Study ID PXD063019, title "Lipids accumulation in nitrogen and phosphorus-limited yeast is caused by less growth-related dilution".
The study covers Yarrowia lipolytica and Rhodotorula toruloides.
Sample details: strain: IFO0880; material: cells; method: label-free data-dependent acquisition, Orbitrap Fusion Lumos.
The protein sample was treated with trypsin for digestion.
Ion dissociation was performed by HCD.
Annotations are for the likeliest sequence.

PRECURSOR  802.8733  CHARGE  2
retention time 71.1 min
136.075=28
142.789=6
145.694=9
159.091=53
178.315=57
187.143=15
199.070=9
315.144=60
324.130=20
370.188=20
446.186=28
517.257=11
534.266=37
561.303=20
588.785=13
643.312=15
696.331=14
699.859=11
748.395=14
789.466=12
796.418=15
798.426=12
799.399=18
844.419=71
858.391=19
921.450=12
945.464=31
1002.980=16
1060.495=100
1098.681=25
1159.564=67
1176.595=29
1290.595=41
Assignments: 561.303 is y4, 844.419 is y7, 945.464 is y8, 1060.495 is y9, 1159.564 is y10, 1290.595 is y11, 315.144 is b3, 446.186 is b4, 858.391 is b8, 159.091 is imm. W
Candidate: AGWMVDTPGEWVEK
How sure: very high, 99%
Runners-up: nothing close
Elemental formula: C73H105N17O22S
Calculated mass: 1603.7341 Da
Precursor error: -1.3 ppm
Explained intensity: 54%
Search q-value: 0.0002
Protein's organism: Rhodotorula toruloides
Residues whose order the peaks leave open: A1-W3, G9-E10, W11-K14